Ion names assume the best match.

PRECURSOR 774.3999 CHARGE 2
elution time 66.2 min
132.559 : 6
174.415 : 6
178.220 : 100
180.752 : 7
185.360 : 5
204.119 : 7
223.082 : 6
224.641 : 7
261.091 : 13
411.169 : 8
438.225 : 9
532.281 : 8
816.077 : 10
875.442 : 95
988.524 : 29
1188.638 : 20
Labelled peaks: y6 875.442 | y6^2 438.225 | y7 +L 988.524 | y9 +SL 1188.638 | b2 +EM 261.091
Call: EMVSLLPTK[GG]MER
Confidence: probable
Mods: a diglycine remnant of ubiquitin on K9
Mass error: +0.3 ppm
Protein match: KIF-binding protein (KIFBP, Q96EK5)
Taxon: Homo sapiens
Observed mass: 1546.785 Da
Residues the ladder does not order: E1-M2, S4-L5, P7-R12

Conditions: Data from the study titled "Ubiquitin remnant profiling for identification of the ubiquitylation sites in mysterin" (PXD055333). The sample originates from Homo sapiens. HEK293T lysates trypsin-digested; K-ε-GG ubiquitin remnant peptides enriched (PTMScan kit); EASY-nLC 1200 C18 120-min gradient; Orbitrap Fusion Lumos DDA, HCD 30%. Sample conditions: strain: HEK293T; material: cells; extract: K-ε-GG ubiquitin remnant peptide enrichment. Protease: trypsin. Note that the data were acquired on Orbitrap Fusion Lumos with HCD fragmentation.